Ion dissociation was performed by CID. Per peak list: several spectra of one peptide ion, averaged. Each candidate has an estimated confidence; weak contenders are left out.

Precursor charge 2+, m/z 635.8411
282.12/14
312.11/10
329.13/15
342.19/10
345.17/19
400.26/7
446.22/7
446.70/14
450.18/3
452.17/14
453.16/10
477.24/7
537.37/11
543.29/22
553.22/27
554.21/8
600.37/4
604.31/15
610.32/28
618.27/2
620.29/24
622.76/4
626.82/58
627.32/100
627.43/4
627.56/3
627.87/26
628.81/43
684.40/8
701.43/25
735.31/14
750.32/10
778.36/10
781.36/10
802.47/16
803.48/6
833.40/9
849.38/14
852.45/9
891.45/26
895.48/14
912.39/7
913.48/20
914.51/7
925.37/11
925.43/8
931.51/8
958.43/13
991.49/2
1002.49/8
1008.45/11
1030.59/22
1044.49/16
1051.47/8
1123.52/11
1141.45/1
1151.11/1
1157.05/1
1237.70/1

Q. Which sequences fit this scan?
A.
- QGGPETTLSKPR (confidence 99%)

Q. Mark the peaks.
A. y3 400.26, b5-NH3 452.17, y10^2+ 543.29, b6-NH3 553.22, y5 600.37, parent-H2O^2+ 626.82, parent-NH3^2+ 627.32, y6-NH3 684.40, y6 701.43, y7 802.47, y7 isotope 803.48, y8-H2O 913.48, y8 931.51